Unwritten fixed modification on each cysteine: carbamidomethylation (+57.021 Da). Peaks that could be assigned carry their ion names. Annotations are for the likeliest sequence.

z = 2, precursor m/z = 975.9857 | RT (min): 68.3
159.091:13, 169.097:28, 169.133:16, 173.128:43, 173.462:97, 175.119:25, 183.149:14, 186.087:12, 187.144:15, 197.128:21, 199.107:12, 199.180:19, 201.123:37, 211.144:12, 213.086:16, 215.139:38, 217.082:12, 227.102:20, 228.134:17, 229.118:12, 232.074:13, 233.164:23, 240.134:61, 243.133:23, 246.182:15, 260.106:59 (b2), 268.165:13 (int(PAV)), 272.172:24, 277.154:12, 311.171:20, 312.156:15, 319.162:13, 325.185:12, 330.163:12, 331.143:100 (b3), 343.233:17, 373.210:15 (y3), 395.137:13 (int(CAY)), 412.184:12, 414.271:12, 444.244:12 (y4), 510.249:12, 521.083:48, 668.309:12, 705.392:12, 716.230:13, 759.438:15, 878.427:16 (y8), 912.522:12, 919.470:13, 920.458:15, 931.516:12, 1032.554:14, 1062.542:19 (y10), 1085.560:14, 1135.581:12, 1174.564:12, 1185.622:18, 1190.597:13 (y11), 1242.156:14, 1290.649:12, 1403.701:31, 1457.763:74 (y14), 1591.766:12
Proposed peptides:
  VCAYPAVQALFASEAPEK - good
Calculated monoisotopic mass: 1949.9557 Da | Precursor mass error: +0.6 ppm | Share of listed intensity explained: 24% | Bonds covered: 8 of 17 | Neutral mass: 1949.957 Da | Stretches of unproven order: V1-C2, P5-V7, A9-L10, F11-E14, P16-K18

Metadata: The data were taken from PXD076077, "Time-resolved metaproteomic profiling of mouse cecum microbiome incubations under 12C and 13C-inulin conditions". Cleavage enzyme: trypsin. Which instrument and fragmentation? Orbitrap Fusion and HCD.